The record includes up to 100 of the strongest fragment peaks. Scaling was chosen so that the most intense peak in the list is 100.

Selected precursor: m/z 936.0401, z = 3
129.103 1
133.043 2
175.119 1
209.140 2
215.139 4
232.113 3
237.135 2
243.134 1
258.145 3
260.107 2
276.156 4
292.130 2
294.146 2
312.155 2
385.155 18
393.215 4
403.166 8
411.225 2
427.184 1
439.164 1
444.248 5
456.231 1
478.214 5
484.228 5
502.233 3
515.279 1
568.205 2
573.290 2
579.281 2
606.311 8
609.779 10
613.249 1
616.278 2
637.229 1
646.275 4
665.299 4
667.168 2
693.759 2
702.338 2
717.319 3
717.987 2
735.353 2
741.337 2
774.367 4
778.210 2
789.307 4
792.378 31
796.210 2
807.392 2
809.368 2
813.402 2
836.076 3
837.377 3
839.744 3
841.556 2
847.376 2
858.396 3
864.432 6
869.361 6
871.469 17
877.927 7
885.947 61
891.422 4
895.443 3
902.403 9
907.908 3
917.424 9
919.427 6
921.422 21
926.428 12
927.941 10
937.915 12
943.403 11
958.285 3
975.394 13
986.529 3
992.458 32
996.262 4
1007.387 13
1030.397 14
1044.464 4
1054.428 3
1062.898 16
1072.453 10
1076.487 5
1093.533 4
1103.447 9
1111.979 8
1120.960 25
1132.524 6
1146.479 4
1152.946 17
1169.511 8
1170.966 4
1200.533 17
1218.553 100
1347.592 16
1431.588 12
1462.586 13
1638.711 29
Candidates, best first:
  ELC(+57.02)VYQM(+15.99)EC(+57.02)DDEPEAEGEKSDEK - almost certain, 99%
Mods: carbamidomethylation on C3, oxidation on M7 and carbamidomethylation on C9
Calculated monoisotopic mass: 2805.0939 Da
Explained intensity: 45%
Cleavages seen: 14 of 22
Organism: Toxoplasma gondii
Precursor neutral mass: 2805.098 Da
What each peak is:
y1-H2O	129.103
Imm-C(cam)	133.043
a2	215.139
internal C(+57.02)V-CO	232.113
b2	243.134
y2-H2O	258.145
internal C(+57.02)V	260.107
y2	276.156
internal YQ	292.130
b3-H2O	385.155
b3	403.166
internal EPEA	427.184
internal YQM(+15.99)	439.164
y4	478.214
b4-H2O	484.228
b4	502.233
y5	606.311
y11++	609.779
internal PEAEGE	613.249
b5	665.299
y6	735.353
y7-H2O	774.367
y7	792.378
y8	921.422
y9	992.458
y17++	1007.387
y18-NH3++	1062.898
y19++	1152.946
y11-H2O	1200.533
y11	1218.553
y12	1347.592

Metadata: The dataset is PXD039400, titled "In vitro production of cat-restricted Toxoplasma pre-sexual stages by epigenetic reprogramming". The study covers Homo sapiens and Toxoplasma gondii RH. Sample conditions: strain: RH AP2XII-1 mAID / AP2XI-2 mAID; material: infected human foreskin fibroblast cells; genotype: AP2XII-1 and AP2XI-2 conditional double knockdown (auxin-inducible degron); treatment: indole-3-acetic acid (AP2 depletion); time: 48 h; medium: DMEM with 10% fetal bovine serum. Protein cleavage by trypsin. Mass spectrometer used: Q Exactive HF.